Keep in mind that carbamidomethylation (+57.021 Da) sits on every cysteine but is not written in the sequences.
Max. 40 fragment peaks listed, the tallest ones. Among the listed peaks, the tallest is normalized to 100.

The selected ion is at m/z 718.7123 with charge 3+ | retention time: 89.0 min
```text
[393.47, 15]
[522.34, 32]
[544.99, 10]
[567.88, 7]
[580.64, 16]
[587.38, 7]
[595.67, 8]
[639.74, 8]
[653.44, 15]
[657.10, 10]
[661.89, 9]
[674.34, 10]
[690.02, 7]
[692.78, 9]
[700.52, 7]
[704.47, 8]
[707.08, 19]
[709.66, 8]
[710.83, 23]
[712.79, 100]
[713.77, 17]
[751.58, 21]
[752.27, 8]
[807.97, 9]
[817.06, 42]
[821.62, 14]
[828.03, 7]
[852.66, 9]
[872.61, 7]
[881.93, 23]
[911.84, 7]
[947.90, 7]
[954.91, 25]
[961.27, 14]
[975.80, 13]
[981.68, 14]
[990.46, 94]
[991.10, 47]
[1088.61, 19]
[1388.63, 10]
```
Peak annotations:
mz,ion
393.47,y3 +FAR
522.34,y4 +E
653.44,y5 +M
975.80,b9
1088.61,b10 +I
544.99,b10^2
580.64,b11^2 +A
1388.63,b13 +TQ
751.58,b14^2 +I
817.06,b15^2 +M
881.93,b16^2 +E
990.46,b18^2 +FA
674.34,b6-H2O
807.97,b15-H2O^2
872.61,b16-H2O^2
981.68,b18-H2O^2
712.79,precursor-H2O^3
Candidates:
* LNYTEAVALIATQIMEFAR | 0.90
Mods: none | Calculated monoisotopic mass: 2153.1191 Da | Intensity explained: 61% | Bond coverage: 8 of 18 | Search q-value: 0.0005 | Neutral mass: 2153.115 Da | Residues whose order the peaks leave open: L1-L9, T12-Q13, F17-A18

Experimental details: Recorded for this sample: organism: Glycine max (soybean). The protease here was trypsin. Mass spectrometer used: LTQ Orbitrap. Fragments were measured at unit resolution, so match them within 0.5 m/z.